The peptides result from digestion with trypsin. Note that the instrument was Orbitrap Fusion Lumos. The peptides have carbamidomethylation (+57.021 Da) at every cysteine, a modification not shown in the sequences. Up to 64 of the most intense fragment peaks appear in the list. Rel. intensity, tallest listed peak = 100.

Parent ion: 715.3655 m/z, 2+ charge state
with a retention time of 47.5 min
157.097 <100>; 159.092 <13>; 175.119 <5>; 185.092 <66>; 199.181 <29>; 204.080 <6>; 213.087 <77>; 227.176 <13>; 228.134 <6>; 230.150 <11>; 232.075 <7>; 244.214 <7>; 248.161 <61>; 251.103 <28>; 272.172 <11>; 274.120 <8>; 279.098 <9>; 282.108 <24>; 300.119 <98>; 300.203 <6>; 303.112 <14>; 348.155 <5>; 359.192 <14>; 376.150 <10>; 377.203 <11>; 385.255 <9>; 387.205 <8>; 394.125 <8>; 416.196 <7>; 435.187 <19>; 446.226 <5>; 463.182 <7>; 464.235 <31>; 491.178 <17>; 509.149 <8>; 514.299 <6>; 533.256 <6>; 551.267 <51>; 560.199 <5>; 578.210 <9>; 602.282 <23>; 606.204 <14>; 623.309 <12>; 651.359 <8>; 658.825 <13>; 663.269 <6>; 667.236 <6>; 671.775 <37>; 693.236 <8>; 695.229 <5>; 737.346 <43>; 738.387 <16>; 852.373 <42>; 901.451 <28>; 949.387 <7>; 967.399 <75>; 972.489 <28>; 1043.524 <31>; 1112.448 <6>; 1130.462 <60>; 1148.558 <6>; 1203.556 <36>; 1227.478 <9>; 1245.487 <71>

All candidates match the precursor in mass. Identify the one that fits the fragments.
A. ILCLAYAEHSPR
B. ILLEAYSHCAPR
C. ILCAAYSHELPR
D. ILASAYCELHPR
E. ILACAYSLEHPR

Option C: ILCAAYSHELPR.

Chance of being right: 0.99
Ion assignments:
| m/z | ion |
|---|---|
| 175.12 | y1 |
| 199.18 | a2 |
| 227.18 | b2 |
| 272.17 | y2 |
| 385.26 | y3 |
| 387.21 | b3 |
| 514.30 | y4 |
| 602.28 | y10²⁺ |
| 651.36 | y5 |
| 658.83 | y11²⁺ |
| 738.39 | y6 |
| 901.45 | y7 |
| 972.49 | y8 |
| 1043.52 | y9 |
| 1203.56 | y10 |
Probably co-isolated: SPDYDDWSSETK (2+, m/z 715.29): b2 185.09, y2 248.16, b3 300.12, y3 377.20, b4 463.18, y4 464.24, y5 551.27, b5 578.21, b6 693.24, y6 737.35, y7 852.37, y8 967.40, y9 1130.46, y10 1245.49